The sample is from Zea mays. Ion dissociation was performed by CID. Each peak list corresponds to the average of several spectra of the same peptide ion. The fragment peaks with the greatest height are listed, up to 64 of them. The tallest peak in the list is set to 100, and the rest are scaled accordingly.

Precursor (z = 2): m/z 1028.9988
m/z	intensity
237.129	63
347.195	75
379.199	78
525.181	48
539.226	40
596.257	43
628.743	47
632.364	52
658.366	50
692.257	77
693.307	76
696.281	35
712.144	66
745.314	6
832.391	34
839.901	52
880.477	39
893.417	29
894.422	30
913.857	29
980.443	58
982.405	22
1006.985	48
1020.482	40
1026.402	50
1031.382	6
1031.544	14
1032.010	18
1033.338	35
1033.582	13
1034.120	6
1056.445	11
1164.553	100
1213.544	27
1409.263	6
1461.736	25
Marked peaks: 237.129 -> b2 | 347.195 -> y3 | 379.199 -> b4 | 539.226 -> b5 | 596.257 -> b6 | 632.364 -> y6 | 693.307 -> b7 | 839.901 -> y16++ | 893.417 -> b9 | 894.422 -> b9 M+1 | 980.443 -> b10 | 1020.482 -> precursor-NH3++ | 1164.553 -> y11 | 1461.736 -> y14
Likeliest peptide: VHAAC[+57.0215]GPTVSC[+57.0215]ADVTALATR (90%)
Mods: carbamidomethylation on C5 and carbamidomethylation on C11 | Elemental formula: C84H141N27O29S2 | Calculated mass: 2055.9830 Da | Residues whose order the peaks leave open: V1-H2, T8-V9, C11-V14, T15-L17, A18-R20